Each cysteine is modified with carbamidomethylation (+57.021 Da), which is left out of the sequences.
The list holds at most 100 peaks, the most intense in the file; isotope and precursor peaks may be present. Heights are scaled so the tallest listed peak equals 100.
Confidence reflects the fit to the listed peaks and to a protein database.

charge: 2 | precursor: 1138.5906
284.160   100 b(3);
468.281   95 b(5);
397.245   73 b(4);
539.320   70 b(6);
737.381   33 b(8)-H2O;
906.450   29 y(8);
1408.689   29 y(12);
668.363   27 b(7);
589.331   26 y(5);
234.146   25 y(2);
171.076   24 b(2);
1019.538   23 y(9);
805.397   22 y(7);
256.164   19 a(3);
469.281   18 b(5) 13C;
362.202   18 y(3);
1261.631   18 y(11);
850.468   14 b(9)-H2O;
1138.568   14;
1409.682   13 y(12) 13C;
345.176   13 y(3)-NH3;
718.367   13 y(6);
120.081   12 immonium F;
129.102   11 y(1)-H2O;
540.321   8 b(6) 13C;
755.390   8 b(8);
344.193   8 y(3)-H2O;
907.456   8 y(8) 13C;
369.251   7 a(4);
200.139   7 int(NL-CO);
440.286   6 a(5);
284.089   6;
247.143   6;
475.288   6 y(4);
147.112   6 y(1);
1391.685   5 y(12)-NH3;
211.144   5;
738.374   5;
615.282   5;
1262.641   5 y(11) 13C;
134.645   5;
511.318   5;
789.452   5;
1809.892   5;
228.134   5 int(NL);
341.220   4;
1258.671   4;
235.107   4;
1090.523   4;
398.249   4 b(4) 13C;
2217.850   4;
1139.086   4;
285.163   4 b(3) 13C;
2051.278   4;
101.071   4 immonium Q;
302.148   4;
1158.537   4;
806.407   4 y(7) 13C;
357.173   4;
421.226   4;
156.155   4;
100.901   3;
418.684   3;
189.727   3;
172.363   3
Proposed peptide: [Delta:H(2)C(2)]-SGILAAESIFNQLTSENLQSK
Estimated confidence: 90%
Calculated monoisotopic mass: 2275.1696 Da
Precursor mass error: -1.3 ppm
Bond coverage: 18 of 20
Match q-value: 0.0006
Protein: Electron transfer flavoprotein-ubiquinone oxidoreductase, mitochondrial (ETFDH, Q16134)
Order taken from the database: S1-G2, N11-Q12

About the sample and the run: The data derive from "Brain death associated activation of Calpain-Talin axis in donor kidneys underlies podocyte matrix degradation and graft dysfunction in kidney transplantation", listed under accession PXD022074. The sample is from Homo sapiens. Sample conditions: run type: fraction series; material: kidney cortex biopsy, pooled; fraction: gel slice 11. Protease: trypsin. Spectra from Q Exactive HF.